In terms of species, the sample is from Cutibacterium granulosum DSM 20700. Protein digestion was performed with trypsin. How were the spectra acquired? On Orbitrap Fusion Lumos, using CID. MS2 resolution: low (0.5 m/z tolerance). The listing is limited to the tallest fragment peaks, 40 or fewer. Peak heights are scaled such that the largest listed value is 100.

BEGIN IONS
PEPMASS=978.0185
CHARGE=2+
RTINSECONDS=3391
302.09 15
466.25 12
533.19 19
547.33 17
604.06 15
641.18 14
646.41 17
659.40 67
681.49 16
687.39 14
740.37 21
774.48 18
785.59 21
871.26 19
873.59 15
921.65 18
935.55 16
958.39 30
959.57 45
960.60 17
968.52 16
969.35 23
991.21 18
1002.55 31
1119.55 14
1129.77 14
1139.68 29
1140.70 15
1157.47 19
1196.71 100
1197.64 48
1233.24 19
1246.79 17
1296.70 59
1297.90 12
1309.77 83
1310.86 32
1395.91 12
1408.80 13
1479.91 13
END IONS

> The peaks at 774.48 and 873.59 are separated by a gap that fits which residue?
The gap is 99.11, which matches valine (V), residue mass 99.07.

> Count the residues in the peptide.
Residue count: 18.

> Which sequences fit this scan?
AIYQAVLGHEVDVTNLGR, probability 99%

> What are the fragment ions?
y6+	659.40
y7+	774.48
y8+	873.59
y9+	1002.55
y10+	1139.68
y11+	1196.71
y12+	1309.77
y13+	1408.80
y14+	1479.91
b5+	547.33
b6+	646.41
b12+	1296.70
b13+	1395.91
b9-H2O+	935.55
precursor-H2O++	969.35
y10+ 13C	1140.70
y11+ 13C	1197.64
b12+ 13C	1297.90
y12+ 13C	1310.86

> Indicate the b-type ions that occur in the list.
b5, b6, b12 and b13.

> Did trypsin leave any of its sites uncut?
None.